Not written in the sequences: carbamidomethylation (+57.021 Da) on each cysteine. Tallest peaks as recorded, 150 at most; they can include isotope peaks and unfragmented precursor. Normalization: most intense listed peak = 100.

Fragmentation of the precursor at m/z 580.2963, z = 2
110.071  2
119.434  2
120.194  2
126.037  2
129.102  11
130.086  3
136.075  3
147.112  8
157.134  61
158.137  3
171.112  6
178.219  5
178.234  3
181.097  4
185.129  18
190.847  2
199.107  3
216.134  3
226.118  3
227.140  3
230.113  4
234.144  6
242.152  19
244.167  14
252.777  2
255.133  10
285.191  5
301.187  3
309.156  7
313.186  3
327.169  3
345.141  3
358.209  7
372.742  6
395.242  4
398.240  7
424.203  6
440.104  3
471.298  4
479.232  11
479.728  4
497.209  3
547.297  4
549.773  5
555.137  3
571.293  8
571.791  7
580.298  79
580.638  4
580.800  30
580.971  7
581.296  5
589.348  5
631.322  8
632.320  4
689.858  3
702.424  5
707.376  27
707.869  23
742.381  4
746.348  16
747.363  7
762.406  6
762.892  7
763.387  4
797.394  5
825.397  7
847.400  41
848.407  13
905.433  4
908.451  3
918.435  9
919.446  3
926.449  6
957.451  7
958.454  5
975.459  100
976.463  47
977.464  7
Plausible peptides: {"ALGATDCLNPK": "firm"}
Modifications: only the fixed ones
Chemical formula: C48H82N14O17S
Theoretical neutral mass: 1158.5703 Da
Error: +6.7 ppm
Explained intensity: 58%
Backbone bonds with an ion: 9 of 10
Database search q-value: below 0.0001
Fragment matches:
- y(9), 975.459
- a(2), 157.134
- y(9) isotope, 976.463
- y(7), 847.400
- b(3), 242.152
- b(2), 185.129
- y(6), 746.348
- y(2), 244.167
- y(7) isotope, 848.407
- y(9)-H2O 2+, 479.232
- y(1)-H2O, 129.102
- y(8), 918.435
- precursor-H2O 2+, 571.293
- y(1), 147.112
- y(5), 631.322
- y(3), 358.209
- y(9) 2nd isotope, 977.464
- precursor-H2O 2+ isotope, 571.791
- y(9)-H2O, 957.451
- int. LG, 171.112
- y(7) 2+, 424.203
- a(4), 285.191
- y(9)-H2O isotope, 958.454
- y(5) isotope, 632.320
- y(4), 471.298
- int. GAT, 230.113
- y(8) isotope, 919.446
- y(1)-NH3, 130.086
- b(4), 313.186
- int. GATD, 345.141
- a(2) isotope, 158.137
- y(2)-NH3, 227.140

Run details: Digestion: trypsin. The instrument was Orbitrap Fusion Lumos, and the fragmentation method was HCD.